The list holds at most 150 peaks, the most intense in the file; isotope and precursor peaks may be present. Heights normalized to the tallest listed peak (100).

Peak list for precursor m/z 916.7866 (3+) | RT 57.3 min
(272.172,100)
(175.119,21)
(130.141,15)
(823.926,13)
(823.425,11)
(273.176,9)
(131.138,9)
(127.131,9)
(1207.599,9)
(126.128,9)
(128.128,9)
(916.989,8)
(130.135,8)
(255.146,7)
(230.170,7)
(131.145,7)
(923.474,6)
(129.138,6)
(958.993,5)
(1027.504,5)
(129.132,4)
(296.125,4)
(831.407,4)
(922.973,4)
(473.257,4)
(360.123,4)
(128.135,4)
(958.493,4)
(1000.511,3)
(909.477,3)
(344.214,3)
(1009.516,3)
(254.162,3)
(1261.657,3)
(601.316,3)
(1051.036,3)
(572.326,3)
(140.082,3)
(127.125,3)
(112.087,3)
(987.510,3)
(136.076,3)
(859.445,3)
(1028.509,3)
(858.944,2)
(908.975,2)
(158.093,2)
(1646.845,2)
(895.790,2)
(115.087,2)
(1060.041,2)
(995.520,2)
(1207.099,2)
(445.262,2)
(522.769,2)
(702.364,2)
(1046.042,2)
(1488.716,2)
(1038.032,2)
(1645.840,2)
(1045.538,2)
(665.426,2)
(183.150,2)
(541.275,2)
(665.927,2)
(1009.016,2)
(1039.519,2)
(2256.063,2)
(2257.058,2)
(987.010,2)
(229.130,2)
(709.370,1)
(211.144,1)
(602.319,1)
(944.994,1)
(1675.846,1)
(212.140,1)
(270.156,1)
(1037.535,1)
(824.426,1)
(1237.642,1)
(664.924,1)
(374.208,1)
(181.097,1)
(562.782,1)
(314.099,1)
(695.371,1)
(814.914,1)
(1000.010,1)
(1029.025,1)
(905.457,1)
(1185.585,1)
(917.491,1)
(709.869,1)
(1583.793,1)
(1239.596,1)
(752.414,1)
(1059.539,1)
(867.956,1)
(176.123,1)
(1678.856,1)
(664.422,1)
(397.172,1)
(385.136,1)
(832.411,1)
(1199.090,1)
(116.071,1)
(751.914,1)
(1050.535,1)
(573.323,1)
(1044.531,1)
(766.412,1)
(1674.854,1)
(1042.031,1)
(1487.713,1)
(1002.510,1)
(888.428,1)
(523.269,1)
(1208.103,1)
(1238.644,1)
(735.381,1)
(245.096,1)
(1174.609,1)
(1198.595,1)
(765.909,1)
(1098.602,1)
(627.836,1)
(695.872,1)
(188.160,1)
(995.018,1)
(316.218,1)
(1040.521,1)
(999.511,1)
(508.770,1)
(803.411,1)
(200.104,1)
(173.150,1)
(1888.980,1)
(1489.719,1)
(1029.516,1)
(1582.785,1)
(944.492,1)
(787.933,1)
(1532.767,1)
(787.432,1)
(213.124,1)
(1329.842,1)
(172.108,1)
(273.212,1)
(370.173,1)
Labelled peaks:
* 175.12 = y1+ +R
* 272.17 = y2+ +P
* 344.21 = b1+ +[+229.1629]-N
* 473.26 = b2+ +E
* 601.32 = b3+ +Q
* 702.36 = b4+ +T
* 831.41 = b5+ +E
* 888.43 = b6+ +G
* 1044.53 = b7+ +R
* 522.77 = b7++
* 627.84 = b9++ +PL
* 709.37 = b10++ +Y
* 765.91 = b11++ +L
* 1645.84 = b12+ +D
* 823.43 = b12++
* 858.94 = b13++ +A
* 922.97 = b14++ +Q
* 958.49 = b15++ +A
* 1009.02 = b16++ +T
* 1059.54 = b17++ +T
* 158.09 = y1-NH3+
* 254.16 = y2-H2O+
* 255.15 = y2-NH3+
* 370.17 = y3-NH3+
* 1039.52 = y10-CH4SO+
* 1027.50 = b7-NH3+
* 562.78 = b8-NH3++
* 1237.64 = b9-NH3+
* 814.91 = b12-NH3++
* 1000.01 = b16-H2O++
* 1000.51 = b16-NH3++
* 1050.54 = b17-H2O++
* 1051.04 = b17-NH3++
* 316.22 = a1+
* 445.26 = a2+
* 803.41 = a5+
* 172.11 = internal AQ-CO
* 183.15 = internal PL-CO
* 200.10 = internal AQ
* 211.14 = internal PL
* 245.10 = internal PM[+15.9949]
* 360.12 = internal PM[+15.9949]D
* 374.21 = internal PLY
* 602.32 = internal PLYLD
* 112.09 = immonium R-NH3
* 136.08 = immonium Y
* 230.17 = whole tag
* 126.13 = reporter
* 127.13 = reporter
* 127.13 = reporter
* 128.13 = reporter
* 128.14 = reporter
* 129.13 = reporter
* 129.14 = reporter
* 130.14 = reporter
* 130.14 = reporter
* 131.14 = reporter
* 131.15 = reporter
* 176.12 = y1+ isotope
* 273.18 = y2+ isotope
* 523.27 = b7++ isotope
* 709.87 = b10++ isotope
* 766.41 = b11++ isotope
* 823.93 = b12++ isotope
* 824.43 = b12++ 2nd isotope
* 832.41 = b5+ isotope
* 859.45 = b13++ isotope
* 923.47 = b14++ isotope
* 958.99 = b15++ isotope
* 1009.52 = b16++ isotope
* 1028.51 = b7-NH3+ isotope
* 1029.52 = b7-NH3+ 2nd isotope
* 1040.52 = y10-CH4SO+ isotope
* 1060.04 = b17++ isotope
* 1238.64 = b9-NH3+ isotope
* 1646.85 = b12+ isotope
What it could be:
1) [+229.1629]-NEQTEGRPLYLDAQATTPM[+15.9949]DPR [0.99]
Molecular formula: C113[13C]4H187N32[15N]O41S; Theoretical neutral mass: 2747.3387 Da; Error: -0.3 ppm; Matched intensity: 76%; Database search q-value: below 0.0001; Neutral mass: 2747.338 Da

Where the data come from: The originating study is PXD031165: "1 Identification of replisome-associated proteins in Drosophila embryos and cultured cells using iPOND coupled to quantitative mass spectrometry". Organism(s): Drosophila melanogaster. Sample conditions: extract: iPOND streptavidin pull-down of EdU-labelled nascent chromatin; multiplexed conditions: EdU pulse and thymidine chase replicates. Proteins were subjected to digestion with trypsin. Fragmentation used: HCD.